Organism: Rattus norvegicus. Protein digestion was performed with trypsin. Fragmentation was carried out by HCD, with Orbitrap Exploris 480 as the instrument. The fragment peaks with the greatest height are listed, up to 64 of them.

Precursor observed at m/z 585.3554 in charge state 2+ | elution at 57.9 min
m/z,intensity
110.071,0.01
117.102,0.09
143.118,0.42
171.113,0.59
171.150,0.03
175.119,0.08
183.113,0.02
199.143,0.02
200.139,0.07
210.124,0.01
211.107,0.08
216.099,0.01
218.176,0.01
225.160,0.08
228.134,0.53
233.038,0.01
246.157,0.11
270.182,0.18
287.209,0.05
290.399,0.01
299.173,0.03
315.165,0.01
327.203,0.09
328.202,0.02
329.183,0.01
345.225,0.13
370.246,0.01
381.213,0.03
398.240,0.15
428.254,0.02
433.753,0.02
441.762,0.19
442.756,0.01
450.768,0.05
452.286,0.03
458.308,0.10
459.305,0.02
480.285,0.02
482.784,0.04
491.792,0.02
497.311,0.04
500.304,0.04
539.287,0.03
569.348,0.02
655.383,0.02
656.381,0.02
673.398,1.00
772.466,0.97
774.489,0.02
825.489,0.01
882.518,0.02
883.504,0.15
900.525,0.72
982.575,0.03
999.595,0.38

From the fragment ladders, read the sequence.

The neutral mass of the precursor (m/z 585.3554, 2+) is 1168.696 Da.

The y-ion series, read from the C-terminus, with a start of 19.018 (water plus a proton):
y1 175.119: +156.101 = R
y2 246.157: +71.038 = A
y3 345.225: +99.068 = V
y4 458.308: +113.083 = L/I
y6 673.398: +215.090 = possibly N + T, or Q + S
y7 772.466: +99.068 = V
y8 900.525: +128.059 = Q
y9 999.595: +99.070 = V
Beyond the last y ion, up to the whole peptide (MH+): 170.11 = possibly A + V, or G + L/I

b series from the N-terminal end, starting value H+ (1.007):
b2 171.113: +170.106 = possibly A + V, or G + L/I
b3 270.182: +99.069 = V
b4 398.240: +128.058 = Q
b5 497.311: +99.071 = V
b 825.489: +328.178 = a stretch of undetermined residues
From the last b ion up to MH+ less water: 326.20 = a stretch of undetermined residues

That gives (170.106 Da)VQV(215.090 Da)LVAR; these steps do not settle the rest. Any L could be I.

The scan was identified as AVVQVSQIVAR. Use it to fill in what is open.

170.106 = AV (calculated 170.106)
215.090 = SQ (calculated 215.091)
The whole peptide comes to 1168.693 Da, against 1168.696 measured.

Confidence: 99%
Fragment annotation:
- a2, 143.118
- b2, 171.113
- int. VV-CO, 171.150
- y1, 175.119
- int. VV, 199.143
- int. VQ-CO, 200.139
- int. SQ, 216.099
- int. VQ, 228.134
- y2, 246.157
- b3, 270.182
- int. QVS, 315.165
- int. VVQ, 327.203
- y3-NH3, 328.202
- int. SQI, 329.183
- y3, 345.225
- a4, 370.246
- b4-NH3, 381.213
- b4, 398.240
- int. VSQI, 428.254
- y8-H2O++, 441.762
- y8++, 450.768
- y4, 458.308
- b5-NH3, 480.285
- y9-NH3++, 491.792
- b5, 497.311
- y9++, 500.304
- y5-NH3, 569.348
- y6-H2O, 655.383
- y6-NH3, 656.381
- y6, 673.398
- y7, 772.466
- b8, 825.489
- y8-H2O, 882.518
- y8-NH3, 883.504
- y8, 900.525
- y9-NH3, 982.575
- y9, 999.595